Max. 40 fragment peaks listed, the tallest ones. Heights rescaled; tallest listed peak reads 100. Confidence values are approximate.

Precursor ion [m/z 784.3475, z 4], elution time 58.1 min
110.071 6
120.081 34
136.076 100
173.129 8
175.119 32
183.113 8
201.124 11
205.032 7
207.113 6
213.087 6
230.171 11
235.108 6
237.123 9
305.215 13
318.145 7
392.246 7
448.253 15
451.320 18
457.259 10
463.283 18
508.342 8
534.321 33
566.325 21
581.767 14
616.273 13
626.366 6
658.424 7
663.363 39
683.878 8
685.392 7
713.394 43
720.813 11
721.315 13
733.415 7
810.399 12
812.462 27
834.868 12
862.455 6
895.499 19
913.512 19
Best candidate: (+304.21)-SAAEM(+15.99)YGSSFDLDYDFQRDYYDR
Assignment confidence: very high, 99%
Chemical formula: C132[13C]7H193N31[15N]2O48S
Monoisotopic mass: 3133.3572 Da
Matched intensity: 55%
Bonds covered: 11 of 22
Protein's organism: Homo sapiens
Observed mass: 3133.361 Da
Stretches of unproven order: G7-D11, L12-D13, Y14-D15, F16-D19, Y20-D22
Matched peaks:
ion	m/z
y1	175.119
y4	616.273
y8^2+	581.767
y10^2+	720.813
y12^2+	834.868
y17^3+	721.315
b1	392.246
b2	463.283
b3	534.321
b4	663.363
b5	810.399
SF-CO internal	207.113
SF internal	235.108
imm. F	120.081
imm. Y	136.076
whole tag	305.215

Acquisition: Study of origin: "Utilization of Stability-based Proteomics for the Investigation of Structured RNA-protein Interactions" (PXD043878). Sample from Homo sapiens. Conditions of this sample: strain: LNCaP; material: nuclear lysate. Proteolysis was carried out with trypsin. Precursors were fragmented using HCD; instrument: Orbitrap Exploris 480.